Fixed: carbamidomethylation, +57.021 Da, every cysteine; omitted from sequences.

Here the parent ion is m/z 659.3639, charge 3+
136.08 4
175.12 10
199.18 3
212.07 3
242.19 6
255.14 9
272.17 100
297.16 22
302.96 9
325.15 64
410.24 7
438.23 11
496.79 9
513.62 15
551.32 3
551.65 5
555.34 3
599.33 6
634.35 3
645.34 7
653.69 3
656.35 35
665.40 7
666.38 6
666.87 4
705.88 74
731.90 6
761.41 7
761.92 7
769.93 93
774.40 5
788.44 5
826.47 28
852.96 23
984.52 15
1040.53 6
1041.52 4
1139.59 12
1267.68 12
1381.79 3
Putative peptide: GN(-17.03)GLIKVNGRPLEMIEPR - 0.70
Observed mass: 1975.070 Da
Interpreted peaks:
136.08 4 unassigned
175.12 10 y1
199.18 3 unassigned
212.07 3 b3
242.19 6 internal IK
255.14 9 y2-NH3
272.17 100 y2
297.16 22 a4
302.96 9 unassigned
325.15 64 b4
410.24 7 a5
438.23 11 b5
496.79 9 b10(2+)
513.62 15 unassigned
551.32 3 unassigned
551.65 5 unassigned
555.34 3 unassigned
599.33 6 y10(2+)
634.35 3 unassigned
645.34 7 y5
653.69 3 parent-NH3(3+)
656.35 35 y11(2+)
665.40 7 b7
666.38 6 unassigned
666.87 4 unassigned
705.88 74 y12(2+)
731.90 6 b14(2+)
761.41 7 y13-NH3(2+)
761.92 7 y13-NH3(2+) 13C
769.93 93 y13(2+)
774.40 5 unassigned
788.44 5 b15(2+)
826.47 28 y14(2+)
852.96 23 b16(2+)
984.52 15 y8
1040.53 6 unassigned
1041.52 4 unassigned
1139.59 12 unassigned
1267.68 12 unassigned
1381.79 3 unassigned

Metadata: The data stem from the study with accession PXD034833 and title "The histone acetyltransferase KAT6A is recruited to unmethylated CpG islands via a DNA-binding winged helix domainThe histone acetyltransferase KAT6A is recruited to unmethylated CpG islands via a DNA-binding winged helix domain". The specimen is from Homo sapiens. The sample: strain: HEK293; material: cells; extract: FLAG immunoprecipitation. The proteins had been digested by trypsin. Instrument: Q Exactive HF, HCD.